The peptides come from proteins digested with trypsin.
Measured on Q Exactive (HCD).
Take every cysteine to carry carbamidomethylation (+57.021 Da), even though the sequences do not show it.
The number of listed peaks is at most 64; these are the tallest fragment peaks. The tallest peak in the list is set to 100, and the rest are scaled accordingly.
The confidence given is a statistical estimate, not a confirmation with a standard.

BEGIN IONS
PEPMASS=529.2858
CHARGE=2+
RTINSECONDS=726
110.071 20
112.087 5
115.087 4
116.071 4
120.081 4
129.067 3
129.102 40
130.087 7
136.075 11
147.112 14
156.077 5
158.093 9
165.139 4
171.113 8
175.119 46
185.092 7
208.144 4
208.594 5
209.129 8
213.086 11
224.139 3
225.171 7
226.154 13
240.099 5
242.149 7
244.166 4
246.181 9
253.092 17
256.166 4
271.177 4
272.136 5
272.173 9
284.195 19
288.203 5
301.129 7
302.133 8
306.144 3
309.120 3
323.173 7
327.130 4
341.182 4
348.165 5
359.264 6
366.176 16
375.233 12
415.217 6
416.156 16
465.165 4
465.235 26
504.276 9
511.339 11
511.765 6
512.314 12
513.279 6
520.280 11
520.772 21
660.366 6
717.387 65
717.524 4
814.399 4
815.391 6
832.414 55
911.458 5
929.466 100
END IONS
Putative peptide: KPN(+0.98)GGVESLR [secure]
Formula: C44H76N14O16
Bond coverage: 8 of 9
Neutral mass: 1056.557 Da
Fragment annotation:
m/z 112.087: immonium R-NH3
m/z 158.093: y1-NH3
m/z 175.119: y1
m/z 185.092: PN(+0.98)-CO internal
m/z 208.144: b2-H2O
m/z 209.129: b2-NH3
m/z 213.086: PN(+0.98) internal
m/z 226.154: b2
m/z 271.177: y2-NH3
m/z 288.203: y2
m/z 323.173: b3-H2O
m/z 327.130: PN(+0.98)GG internal
m/z 341.182: b3
m/z 375.233: y3
m/z 465.235: y9++
m/z 504.276: y4
m/z 520.280: precursor-H2O++
m/z 520.772: precursor-NH3++
m/z 660.366: y6
m/z 717.387: y7
m/z 814.399: y8-H2O
m/z 815.391: y8-NH3
m/z 832.414: y8
m/z 911.458: y9-H2O
m/z 929.466: y9